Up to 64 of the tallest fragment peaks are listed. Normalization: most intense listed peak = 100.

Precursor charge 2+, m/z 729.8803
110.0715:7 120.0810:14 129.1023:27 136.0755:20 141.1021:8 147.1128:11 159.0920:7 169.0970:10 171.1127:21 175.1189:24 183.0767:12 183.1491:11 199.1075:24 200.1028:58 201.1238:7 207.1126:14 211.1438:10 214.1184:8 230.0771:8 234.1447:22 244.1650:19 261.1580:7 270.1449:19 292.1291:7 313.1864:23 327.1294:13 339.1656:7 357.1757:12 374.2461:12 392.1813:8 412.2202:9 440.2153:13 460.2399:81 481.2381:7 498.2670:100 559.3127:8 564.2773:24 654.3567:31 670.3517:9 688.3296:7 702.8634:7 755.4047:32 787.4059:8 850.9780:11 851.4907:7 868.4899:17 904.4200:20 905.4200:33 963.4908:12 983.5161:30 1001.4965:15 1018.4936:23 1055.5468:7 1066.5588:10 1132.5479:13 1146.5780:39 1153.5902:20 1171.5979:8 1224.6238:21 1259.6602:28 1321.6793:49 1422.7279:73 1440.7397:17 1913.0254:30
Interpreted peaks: 175.1189 y1 +R | 498.2670 y4 +PPE | 654.3567 y6 +GV | 755.4047 y7 +T | 868.4899 y8 +L | 983.5161 y9 +D | 1146.5780 y10 +Y | 1259.6602 y11 +L | 200.1028 b2 +AQ | 313.1864 b3 +L | 481.2381 y4-NH3 | 183.0767 b2-NH3 | 787.4059 b7-H2O | 392.1813 internal-LYD | 136.0755 immonium Y
Leading candidate: AQLYDLTGVPPER, probability 99%
Matched intensity: 34%; Bonds covered: 8 of 12; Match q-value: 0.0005; Order not fixed by the main ion series: A1-Q2, G8-V9, P10-E12

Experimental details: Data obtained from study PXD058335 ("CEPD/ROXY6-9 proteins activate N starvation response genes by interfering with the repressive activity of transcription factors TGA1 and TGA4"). Species sampled: Arabidopsis thaliana. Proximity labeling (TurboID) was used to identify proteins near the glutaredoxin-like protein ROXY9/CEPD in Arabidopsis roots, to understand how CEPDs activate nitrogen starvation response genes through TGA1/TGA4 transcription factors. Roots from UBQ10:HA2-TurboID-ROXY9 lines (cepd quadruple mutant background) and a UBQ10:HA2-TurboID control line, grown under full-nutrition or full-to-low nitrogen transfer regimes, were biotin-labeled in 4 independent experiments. Recorded for this sample: strain: Col-0; material: root; treatment: biotin 150 µM, 1 h; extract: streptavidin pull-down of biotinylated proteins. Proteolysis was carried out with trypsin. Instrument | Q Exactive HF. Peaks come from MaxQuant's processed lists, in which most multiply charged fragments are given as 1+.